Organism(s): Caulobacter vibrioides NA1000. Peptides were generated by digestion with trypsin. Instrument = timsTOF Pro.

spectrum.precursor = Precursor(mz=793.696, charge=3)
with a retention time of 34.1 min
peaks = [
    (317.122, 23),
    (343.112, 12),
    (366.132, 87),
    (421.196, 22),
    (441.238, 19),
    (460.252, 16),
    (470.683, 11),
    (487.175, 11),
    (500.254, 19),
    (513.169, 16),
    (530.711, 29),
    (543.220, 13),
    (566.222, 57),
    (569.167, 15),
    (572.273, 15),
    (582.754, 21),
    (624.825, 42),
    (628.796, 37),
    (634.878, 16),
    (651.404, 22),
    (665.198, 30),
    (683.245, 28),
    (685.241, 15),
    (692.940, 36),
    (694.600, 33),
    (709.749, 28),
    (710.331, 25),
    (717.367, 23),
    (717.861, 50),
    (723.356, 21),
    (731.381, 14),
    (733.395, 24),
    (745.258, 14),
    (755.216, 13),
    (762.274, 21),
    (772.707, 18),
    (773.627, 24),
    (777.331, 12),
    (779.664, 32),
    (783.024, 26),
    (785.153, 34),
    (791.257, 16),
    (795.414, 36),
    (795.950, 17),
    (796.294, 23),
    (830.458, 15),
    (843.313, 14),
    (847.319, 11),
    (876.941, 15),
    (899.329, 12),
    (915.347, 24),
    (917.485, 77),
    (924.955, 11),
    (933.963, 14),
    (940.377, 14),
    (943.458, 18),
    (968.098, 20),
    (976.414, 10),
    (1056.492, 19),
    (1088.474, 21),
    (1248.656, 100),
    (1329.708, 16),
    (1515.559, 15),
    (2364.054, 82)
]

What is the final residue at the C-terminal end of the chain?
That is lysine (K).

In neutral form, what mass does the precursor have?
With 1.00728 as the proton mass, (m/z − 1.00728) × 3 = 2378.066 Da.

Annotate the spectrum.
y6+ at 731.38; y7+ +V at 830.46; y8+ +S at 917.49; y11+ +PYA at 1248.66; y11++ at 624.83; y13++ +NA at 717.37; y15++ +GV at 795.41; y16++ +Y at 876.94; y17++ +N at 933.96; y19+++ +DM(ox) at 710.33; b3+ +SYD at 366.13; b4+ +M(ox) at 513.17; b19++ at 1088.47; y17-H2O++ at 924.96; y19-NH3++ at 1056.49

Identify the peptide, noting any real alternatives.
* SYDM(ox)NYGVNAPYASVNYHIGK	99%